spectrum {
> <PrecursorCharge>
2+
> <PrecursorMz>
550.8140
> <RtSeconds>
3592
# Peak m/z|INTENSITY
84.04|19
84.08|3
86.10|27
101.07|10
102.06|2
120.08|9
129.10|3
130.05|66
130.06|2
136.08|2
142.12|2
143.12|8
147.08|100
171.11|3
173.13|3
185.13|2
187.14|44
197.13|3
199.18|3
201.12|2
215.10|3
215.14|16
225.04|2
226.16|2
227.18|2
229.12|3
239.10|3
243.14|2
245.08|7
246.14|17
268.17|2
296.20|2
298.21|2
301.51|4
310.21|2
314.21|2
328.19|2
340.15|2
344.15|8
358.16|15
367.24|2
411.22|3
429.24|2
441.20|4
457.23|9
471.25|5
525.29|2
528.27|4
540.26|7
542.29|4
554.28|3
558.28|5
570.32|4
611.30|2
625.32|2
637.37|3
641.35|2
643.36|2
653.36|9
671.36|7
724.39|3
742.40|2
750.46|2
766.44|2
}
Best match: TIVDELIAVQ [99%]
Modifications: none
Calculated monoisotopic mass: 1099.6125 Da
Explained intensity: 84%
Cleavages seen: 7 of 9
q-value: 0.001
Measured neutral mass: 1099.613 Da
Termini: one end was not made by the enzyme
Residues the ladder does not order: T1-I2, I7-A8
Fragment annotation: 84.04 imm(E-H2O) | 86.10 imm(L/I) | 101.07 imm(Q) | 102.06 imm(E) | 130.05 y1-NH3+ | 143.12 int. AV-CO | 147.08 y1+ | 171.11 int. AV | 185.13 int. IA | 187.14 a2+ | 197.13 b2-H2O+ | 199.18 int. LI-CO | 215.10 int. VD | 215.14 b2+ | 227.18 int. LI | 229.12 y2-NH3+ | 243.14 int. EL | 245.08 int. DE | 246.14 y2+ | 296.20 b3-H2O+ | 298.21 int. LIA | 314.21 b3+ | 328.19 int. IVD | 340.15 int. DEL-H2O | 344.15 int. VDE | 358.16 int. DEL | 411.22 b4-H2O+ | 429.24 b4+ | 457.23 int. IVDE | 471.25 int. DELI | 540.26 b5-H2O+ | 558.28 b5+ | 653.36 b6-H2O+ | 671.36 b6+ | 766.44 b7-H2O+

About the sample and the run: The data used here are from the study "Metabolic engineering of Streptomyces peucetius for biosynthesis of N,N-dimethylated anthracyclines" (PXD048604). Organism(s): Streptomyces peucetius subsp. caesius. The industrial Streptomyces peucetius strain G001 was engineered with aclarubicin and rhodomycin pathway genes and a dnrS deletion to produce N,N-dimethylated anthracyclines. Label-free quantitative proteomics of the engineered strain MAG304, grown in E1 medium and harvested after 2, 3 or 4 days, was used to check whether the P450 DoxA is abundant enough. Protease: trypsin. The instrument in this experiment was Q Exactive HF; ions were fragmented by HCD.